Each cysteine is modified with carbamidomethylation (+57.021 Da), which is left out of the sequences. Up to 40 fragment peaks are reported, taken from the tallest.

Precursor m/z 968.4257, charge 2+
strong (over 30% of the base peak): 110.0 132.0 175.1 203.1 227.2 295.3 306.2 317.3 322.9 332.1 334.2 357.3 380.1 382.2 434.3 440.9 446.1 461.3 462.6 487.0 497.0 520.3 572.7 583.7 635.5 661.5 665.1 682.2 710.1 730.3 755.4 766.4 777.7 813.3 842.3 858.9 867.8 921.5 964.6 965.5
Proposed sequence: AMNQQHMMPSQAFQMR (confidence 99%)
Modified residues: none; Formula: C79H126N26O23S4; Precursor mass error: -0.2 ppm; Stretches of unproven order: A1-M2, N3-M8, P9-F13, M15-R16
Peak annotations: 110.0 imm(H), 175.1 y1 or a2, 203.1 b2, 306.2 y2, 434.3 y3, 964.6 y8

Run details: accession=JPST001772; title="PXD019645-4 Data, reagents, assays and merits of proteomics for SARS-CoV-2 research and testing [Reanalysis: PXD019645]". The digesting enzyme was trypsin. The data come from Orbitrap Fusion Lumos. Fragment masses are of low resolution, good to about 0.5 m/z.